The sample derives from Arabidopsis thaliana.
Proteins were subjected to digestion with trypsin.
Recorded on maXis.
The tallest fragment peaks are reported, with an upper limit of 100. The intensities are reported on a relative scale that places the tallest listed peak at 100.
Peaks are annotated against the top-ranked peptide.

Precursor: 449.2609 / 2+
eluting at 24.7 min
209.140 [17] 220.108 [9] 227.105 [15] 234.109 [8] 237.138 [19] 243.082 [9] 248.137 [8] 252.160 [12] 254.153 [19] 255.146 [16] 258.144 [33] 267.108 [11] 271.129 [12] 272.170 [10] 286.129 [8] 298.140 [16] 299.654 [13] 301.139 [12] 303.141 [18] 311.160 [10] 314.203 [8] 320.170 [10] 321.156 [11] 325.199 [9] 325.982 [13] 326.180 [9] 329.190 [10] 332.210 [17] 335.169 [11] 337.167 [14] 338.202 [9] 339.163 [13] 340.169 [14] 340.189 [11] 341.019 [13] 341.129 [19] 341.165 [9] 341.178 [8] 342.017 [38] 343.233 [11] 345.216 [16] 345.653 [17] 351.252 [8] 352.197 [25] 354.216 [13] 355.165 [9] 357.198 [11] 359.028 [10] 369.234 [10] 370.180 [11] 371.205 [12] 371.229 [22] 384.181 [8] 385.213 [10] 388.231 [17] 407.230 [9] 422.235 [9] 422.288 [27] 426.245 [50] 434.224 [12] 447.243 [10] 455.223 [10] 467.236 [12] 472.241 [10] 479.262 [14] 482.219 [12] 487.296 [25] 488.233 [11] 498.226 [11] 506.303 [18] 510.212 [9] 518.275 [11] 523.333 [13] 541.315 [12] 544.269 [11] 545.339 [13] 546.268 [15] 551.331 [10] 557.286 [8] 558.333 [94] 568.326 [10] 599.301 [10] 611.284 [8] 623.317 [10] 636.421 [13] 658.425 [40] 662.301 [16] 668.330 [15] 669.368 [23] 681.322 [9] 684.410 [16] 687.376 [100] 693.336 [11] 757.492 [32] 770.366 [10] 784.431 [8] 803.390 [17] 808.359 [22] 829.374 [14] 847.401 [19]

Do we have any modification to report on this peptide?
None to report.

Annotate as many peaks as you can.
388.23: y3, 487.30: y4, 558.33: y5, 687.38: y6, 784.43: y7, 340.19: b3, 371.21: y3-17, 541.32: y5-17, 669.37: y6-18

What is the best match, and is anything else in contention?
#1 LPEAVVNR (99%)

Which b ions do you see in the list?
b3.